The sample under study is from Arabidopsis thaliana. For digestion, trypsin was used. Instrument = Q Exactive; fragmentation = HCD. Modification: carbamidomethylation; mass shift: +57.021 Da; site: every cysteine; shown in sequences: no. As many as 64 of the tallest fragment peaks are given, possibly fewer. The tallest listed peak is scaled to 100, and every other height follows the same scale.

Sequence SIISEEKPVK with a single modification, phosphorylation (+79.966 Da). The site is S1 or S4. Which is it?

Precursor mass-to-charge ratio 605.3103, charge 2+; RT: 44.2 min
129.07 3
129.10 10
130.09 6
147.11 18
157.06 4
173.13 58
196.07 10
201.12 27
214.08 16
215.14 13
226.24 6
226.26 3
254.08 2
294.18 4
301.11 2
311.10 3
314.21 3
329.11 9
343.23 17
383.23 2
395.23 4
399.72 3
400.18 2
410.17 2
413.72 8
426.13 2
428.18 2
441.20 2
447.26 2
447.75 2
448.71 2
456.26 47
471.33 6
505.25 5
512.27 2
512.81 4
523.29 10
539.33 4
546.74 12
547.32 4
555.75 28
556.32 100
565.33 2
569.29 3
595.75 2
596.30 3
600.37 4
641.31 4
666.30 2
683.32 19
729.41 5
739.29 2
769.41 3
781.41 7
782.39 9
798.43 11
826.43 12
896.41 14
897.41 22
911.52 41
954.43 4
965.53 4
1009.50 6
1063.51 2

The assignment to S4 agrees with b2+ at 201.12, y7+ at 896.41 and y8+ at 1009.50, while the assignment to S1 does not. Position of the modification: S4. Written out: SIIS(ph)EEKPVK.

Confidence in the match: 99%
Ions assigned: 147.11 y1+; 343.23 y3+; 471.33 y4+; 600.37 y5+; 729.41 y6+; 896.41 y7+; 448.71 y7++; 1009.50 y8+; 505.25 y8++; 201.12 b2+; 314.21 b3+; 739.29 b6+; 1063.51 b9+; 129.10 y1-H2O+; 130.09 y1-NH3+; 798.43 y7-H3PO4+; 399.72 y7-H3PO4++; 911.52 y8-H3PO4+; 456.26 y8-H3PO4++; 512.81 y9-H3PO4++; 383.23 b4-H3PO4+; 512.27 b5-H3PO4+; 641.31 b6-H3PO4+; 769.41 b7-H3PO4+; 965.53 b9-H3PO4+; 173.13 a2+; 556.32 parent-H3PO4++; 596.30 parent-H2O++